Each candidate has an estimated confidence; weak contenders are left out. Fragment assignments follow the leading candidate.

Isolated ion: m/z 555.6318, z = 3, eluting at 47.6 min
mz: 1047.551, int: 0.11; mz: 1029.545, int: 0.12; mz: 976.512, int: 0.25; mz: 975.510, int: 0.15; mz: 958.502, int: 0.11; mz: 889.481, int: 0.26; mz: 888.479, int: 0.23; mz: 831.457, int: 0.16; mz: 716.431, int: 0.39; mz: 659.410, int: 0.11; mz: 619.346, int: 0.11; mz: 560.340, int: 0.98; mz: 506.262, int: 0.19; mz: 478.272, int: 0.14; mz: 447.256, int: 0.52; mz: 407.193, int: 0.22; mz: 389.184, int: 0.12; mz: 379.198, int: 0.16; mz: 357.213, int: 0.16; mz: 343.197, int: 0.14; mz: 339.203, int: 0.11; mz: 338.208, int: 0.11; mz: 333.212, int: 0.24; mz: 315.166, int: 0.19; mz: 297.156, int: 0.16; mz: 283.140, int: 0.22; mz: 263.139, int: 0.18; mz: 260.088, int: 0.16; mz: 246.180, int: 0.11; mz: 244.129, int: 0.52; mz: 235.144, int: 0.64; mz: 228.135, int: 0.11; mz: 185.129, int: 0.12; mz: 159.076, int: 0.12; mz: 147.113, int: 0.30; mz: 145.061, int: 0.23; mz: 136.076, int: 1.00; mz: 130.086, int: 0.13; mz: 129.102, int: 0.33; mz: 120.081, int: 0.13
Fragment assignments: {"y1 +K": 147.113, "y2 +V": 246.180, "y3 +S": 333.212, "y4 +N": 447.256, "y5 +I": 560.340, "y6 +V": 659.410, "y7 +G": 716.431, "y8 +D": 831.457, "y9 +G": 888.479, "y10 +S": 975.510, "b2 +VY": 263.139, "b4 +SG": 407.193, "b5 +V": 506.262, "b6 +L": 619.346, "y1-H2O": 129.102, "y1-NH3": 130.086, "b4-H2O": 389.184, "a2": 235.144, "a4": 379.198, "internal-SG": 145.061, "internal-AS": 159.076, "internal-LA": 185.129, "internal-IN": 228.135, "internal-SGV": 244.129, "internal-SGD": 260.088, "internal-INS-H2O": 297.156, "internal-INS": 315.166, "internal-SGVL": 357.213, "Imm-Y": 136.076}
Proposed peptide: VYSGVLASGDGVINSVK
Match probability: 99%
Not ruled out: n/a
Chemical formula: C73H121N19O25 | Calculated monoisotopic mass: 1663.8781 Da | Intensity explained: 83% | Bonds covered: 14 of 16 | Observed mass: 1663.874 Da

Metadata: Peptides were generated by digestion with trypsin. For these measurements the instrument was Q Exactive Plus and fragmentation was done by HCD.